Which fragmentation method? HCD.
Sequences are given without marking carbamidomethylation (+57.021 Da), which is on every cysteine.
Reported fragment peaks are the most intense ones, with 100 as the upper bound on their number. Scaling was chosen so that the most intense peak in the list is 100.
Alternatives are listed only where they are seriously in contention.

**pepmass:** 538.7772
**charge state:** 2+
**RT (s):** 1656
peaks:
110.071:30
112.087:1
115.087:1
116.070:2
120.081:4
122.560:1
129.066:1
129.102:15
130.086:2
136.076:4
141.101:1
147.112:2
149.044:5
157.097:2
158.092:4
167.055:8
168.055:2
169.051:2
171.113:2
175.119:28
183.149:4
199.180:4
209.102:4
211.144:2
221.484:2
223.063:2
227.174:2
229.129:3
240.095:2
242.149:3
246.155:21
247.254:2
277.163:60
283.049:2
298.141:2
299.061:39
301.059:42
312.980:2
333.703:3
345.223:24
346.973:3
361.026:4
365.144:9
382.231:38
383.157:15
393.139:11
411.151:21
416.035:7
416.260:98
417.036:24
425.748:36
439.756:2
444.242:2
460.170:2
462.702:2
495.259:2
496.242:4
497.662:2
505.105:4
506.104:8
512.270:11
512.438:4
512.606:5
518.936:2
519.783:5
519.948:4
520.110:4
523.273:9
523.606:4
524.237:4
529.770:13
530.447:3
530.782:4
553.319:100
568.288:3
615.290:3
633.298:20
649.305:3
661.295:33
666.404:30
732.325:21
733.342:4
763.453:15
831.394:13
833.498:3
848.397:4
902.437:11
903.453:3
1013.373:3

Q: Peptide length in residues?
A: Its length is 10 residues.

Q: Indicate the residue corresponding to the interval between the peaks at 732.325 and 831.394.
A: The spacing of 99.069 matches valine (V), whose residue mass is 99.068.

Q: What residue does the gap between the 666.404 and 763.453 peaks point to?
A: It works out to 97.049, which fits proline (P) (residue mass 97.053).

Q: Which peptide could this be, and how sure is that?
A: [-17.0265]-QDSPLHAVAR (high, 99%)

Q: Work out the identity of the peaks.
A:
110.071 H immonium
112.087 R-NH3 immonium
158.092 y1-NH3
171.113 int. AV
175.119 y1
183.149 int. PL-CO
209.102 int. HA
211.144 int. PL
229.129 y2-NH3
242.149 int. AVA
246.155 y2
277.163 y5 2+
333.703 y6 2+
345.223 y3
382.231 y7 2+
383.157 a4
393.139 b4-H2O
411.151 b4
416.260 y4
425.748 y8 2+
496.242 a5
524.237 b5
529.770 parent-H2O 2+
553.319 y5
633.298 a6
661.295 b6
666.404 y6
732.325 b7
763.453 y7
831.394 b8
902.437 b9

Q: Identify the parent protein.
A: Ankyrin repeat and SOCS box protein 9 (ASB9, Q96DX5), residues 199 to 208.

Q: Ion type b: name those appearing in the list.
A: b4, b5, b6, b7, b8 and b9.

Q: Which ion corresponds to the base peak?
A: m/z 553.319 corresponds to y5, i.e. the last 5 residues (HAVAR), charge 1+.

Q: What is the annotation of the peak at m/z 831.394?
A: m/z 831.394 corresponds to b8, i.e. the first 8 residues (QDSPLHAV), charge 1+.